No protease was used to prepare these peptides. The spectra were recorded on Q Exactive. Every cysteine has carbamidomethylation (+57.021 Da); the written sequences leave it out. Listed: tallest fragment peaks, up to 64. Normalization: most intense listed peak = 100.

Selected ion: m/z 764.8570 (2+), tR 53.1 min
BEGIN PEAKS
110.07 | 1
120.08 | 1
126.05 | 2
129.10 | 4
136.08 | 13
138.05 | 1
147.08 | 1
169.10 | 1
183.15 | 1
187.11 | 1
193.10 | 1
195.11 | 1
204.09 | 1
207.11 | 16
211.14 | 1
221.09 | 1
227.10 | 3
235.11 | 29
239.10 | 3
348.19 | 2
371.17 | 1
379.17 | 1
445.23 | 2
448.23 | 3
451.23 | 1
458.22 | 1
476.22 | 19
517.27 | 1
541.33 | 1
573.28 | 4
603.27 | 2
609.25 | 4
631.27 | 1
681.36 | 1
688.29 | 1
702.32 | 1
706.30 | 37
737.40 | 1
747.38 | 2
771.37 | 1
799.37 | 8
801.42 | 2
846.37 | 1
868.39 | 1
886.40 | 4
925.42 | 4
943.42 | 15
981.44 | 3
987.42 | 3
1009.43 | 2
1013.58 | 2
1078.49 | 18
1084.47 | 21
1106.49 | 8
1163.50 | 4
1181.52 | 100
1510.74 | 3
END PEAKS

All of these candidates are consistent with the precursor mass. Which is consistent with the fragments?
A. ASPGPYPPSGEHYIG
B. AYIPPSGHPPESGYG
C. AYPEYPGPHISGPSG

B, sequence AYIPPSGHPPESGYG.

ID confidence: 99%
Marked peaks: 1181.52 y12; 706.30 y7; 235.11 b2; 1084.47 y11; 476.22 internal PPSGH; 207.11 a2; 136.08 imm. Y; 1163.50 y12-H2O; 573.28 internal PPSGHP; 609.25 y6; 239.10 y2; 227.10 internal PE; 987.42 y10; 348.19 b3; 379.17 internal PSGH; 211.14 internal IP; 110.07 imm. H; 631.27 internal PPESGY; 183.15 internal IP-CO; 688.29 y7-H2O; 195.11 internal PP; 221.09 y2-H2O